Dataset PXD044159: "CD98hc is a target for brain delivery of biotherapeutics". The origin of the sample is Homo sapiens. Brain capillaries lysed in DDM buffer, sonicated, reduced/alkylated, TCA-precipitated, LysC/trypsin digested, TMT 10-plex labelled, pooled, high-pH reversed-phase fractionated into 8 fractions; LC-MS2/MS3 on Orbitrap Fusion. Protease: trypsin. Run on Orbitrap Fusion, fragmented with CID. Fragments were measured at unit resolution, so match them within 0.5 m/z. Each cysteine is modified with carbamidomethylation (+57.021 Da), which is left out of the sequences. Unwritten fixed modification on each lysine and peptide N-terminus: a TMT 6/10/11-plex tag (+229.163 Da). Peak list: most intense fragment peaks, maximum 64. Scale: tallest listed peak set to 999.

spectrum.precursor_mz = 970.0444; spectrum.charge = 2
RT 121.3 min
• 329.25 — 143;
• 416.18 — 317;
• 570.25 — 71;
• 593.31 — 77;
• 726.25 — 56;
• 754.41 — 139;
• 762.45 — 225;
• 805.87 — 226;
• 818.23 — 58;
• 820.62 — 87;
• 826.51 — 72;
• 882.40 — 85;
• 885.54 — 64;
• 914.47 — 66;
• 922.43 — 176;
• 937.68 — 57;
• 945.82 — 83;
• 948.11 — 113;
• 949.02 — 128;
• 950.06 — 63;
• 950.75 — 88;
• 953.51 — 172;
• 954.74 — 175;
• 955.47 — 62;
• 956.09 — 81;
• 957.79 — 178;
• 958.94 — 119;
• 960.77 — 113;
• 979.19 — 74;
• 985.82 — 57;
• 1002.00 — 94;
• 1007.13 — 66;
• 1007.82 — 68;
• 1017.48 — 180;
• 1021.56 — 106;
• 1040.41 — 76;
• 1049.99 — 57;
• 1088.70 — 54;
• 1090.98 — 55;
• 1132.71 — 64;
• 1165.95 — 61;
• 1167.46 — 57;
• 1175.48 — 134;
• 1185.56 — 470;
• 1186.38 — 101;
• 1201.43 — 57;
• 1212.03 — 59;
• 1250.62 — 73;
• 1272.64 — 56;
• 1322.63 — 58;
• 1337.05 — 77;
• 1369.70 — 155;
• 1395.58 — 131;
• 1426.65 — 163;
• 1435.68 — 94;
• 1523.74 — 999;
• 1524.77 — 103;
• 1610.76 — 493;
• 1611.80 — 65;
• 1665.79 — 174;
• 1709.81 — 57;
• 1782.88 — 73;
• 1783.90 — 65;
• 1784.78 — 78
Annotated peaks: 1017.48 (y9), 1185.56 (y11 +PA), 593.31 (y11^2+), 1272.64 (y12 +S), 1369.70 (y13 +P), 1426.65 (y14 +G), 1523.74 (y15 +P), 762.45 (y15^2+), 1610.76 (y16 +S), 805.87 (y16^2+), 329.25 (b1 +V), 416.18 (b2 +S), 570.25 (b4 +PG), 754.41 (b6 +PS), 922.43 (b8 +PA), 1175.48 (b11 +GPV), 1322.63 (b12 +F), 1435.68 (b13 +L), 1665.79 (b15 +TE), 1167.46 (y11-H2O), 726.25 (a6), 960.77 (prec-H2O^2+), 1186.38 (y11 isotope), 1524.77 (y15 isotope), 1611.80 (y16 isotope)
Sequences that fit:
* VSPGPSPAGPVFLTEVR, probability 99%
Chemical formula: C86[13C]4H144N21[15N]O25 | Monoisotopic mass: 1938.0778 Da | Error: -1.8 ppm | Explained intensity: 60% | Bonds covered: 11 of 16 | Source protein: Laminin subunit gamma-3 (LAMC3, Q9Y6N6) | Protein positions: 639-655 | Protein's organism: Homo sapiens | Precursor neutral mass: 1938.074 Da | Order taken from the database: P7-A8, G9-V11, T14-E15, V16-R17